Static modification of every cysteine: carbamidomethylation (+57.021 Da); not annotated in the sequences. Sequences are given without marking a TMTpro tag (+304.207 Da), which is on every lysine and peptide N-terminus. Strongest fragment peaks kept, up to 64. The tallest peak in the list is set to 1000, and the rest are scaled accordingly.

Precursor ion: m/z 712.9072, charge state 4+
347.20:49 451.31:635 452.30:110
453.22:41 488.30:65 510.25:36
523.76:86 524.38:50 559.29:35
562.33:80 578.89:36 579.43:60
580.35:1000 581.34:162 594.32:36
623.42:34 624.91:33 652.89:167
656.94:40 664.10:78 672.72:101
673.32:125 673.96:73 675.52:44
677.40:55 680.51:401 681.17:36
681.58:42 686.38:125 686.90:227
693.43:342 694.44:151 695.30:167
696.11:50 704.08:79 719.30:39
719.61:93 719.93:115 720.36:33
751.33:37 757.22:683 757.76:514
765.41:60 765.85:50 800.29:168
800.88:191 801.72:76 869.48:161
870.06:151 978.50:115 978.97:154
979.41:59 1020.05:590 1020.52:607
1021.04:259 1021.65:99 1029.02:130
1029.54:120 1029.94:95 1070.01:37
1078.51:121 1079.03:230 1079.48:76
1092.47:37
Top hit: GASLGDVAALDAALAHFATVLEK (highly likely)
Mods: only the fixed ones | Monoisotopic mass: 2847.5991 Da | Matched intensity: 43% | Backbone bonds with an ion: 9 of 22 | Protein match: Glycerate kinase (KY5_6775, A0A291QK16) | Location: 224-246
Fragment annotation: 580.35 y2+, 451.31 y1+, 1020.05 b19-H2O++, 693.43 y3+, 1079.03 b20++, 800.88 b15++, 581.34 y2+ M+1, 869.48 b16++, 978.97 b18++, 694.44 y3+ M+1, 1029.02 b19++, 673.32 b12++, 452.30 y1+ M+1, 562.33 y2-H2O+, 765.41 b14++, 347.20 y3++, 675.52 y3-H2O+, 624.91 y8++

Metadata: Sample source (organism): Streptomyces formicae. Experimental condition: material: whole-cell biomass; medium: SFM agar; time: 5 days growth. Protein cleavage by trypsin. The instrument was Orbitrap Eclipse, and the fragmentation method was CID. Fragment masses are of low resolution, good to about 0.5 m/z.